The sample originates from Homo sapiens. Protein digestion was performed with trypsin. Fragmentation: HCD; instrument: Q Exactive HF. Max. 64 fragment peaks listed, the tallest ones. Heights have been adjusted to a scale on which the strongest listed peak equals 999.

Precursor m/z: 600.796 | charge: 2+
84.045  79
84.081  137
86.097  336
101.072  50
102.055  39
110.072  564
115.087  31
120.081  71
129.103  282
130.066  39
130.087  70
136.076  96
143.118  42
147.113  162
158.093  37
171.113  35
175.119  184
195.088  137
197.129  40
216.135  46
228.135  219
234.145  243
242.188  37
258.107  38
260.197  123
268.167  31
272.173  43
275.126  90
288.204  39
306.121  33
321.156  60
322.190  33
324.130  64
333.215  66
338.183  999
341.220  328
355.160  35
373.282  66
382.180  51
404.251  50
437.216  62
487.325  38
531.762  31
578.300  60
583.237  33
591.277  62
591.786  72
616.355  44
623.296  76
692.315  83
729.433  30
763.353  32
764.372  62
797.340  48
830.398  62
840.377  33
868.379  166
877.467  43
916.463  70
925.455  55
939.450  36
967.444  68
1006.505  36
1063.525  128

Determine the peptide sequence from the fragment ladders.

Neutral precursor mass: 1199.577 Da, from m/z 600.796 at charge 2+.

Reading the y ions from the C-terminus, with water plus a proton (19.018) as the start:
y1 147.113: +128.095 = K
y2 234.145: +87.032 = S
y3 333.215: +99.070 = V
y4 404.251: +71.036 = A
y 578.300: +174.049 = a gap consistent with S + S
y 764.372: +186.072 = W
y 877.467: +113.095 = L/I
y 1006.505: +129.038 = E
y 1063.525: +57.020 = G
Step from the final y ion to the whole peptide (MH+): 137.06 = H

b series, N-terminal residue first, counted from a proton (1.007):
b2 195.088: +194.081 = perhaps G + H (order unknown)
b3 324.130: +129.042 = E
b4 437.216: +113.086 = L/I
b5 623.296: +186.080 = W
b 797.340: +174.044 = an unassigned stretch
b 868.379: +71.039 = A
b 967.444: +99.065 = V
From the final b ion to the full peptide (MH+, water subtracted): 215.13 = perhaps K + S (order unknown)

Putting the steps together: HGELW{174.044}AVSK. This is not a full sequence. Leu and Ile weigh the same, so both are written L.

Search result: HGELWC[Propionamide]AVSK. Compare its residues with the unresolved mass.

Gap 174.044 -> C[Propionamide] (174.046)
The whole peptide comes to 1199.576 Da, against 1199.577 measured.

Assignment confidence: fairly confident, 90%
Ion assignments: {"y1": 147.113, "y2": 234.145, "y3": 333.215, "y4": 404.251, "y5": 578.300, "y6": 764.372, "y7": 877.467, "y8": 1006.505, "y9": 1063.525, "b2": 195.088, "b3": 324.130, "b4": 437.216, "b5": 623.296, "b6": 797.340, "b7": 868.379, "b8": 967.444, "y1-H2O": 129.103, "y1-NH3": 130.087, "y2-H2O": 216.135, "b3-H2O": 306.121, "a8": 939.450, "prec-H2O^2": 591.786, "imm E-H2O": 84.045, "imm K-NH3": 84.081, "imm L/I": 86.097, "imm E": 102.055, "imm H": 110.072}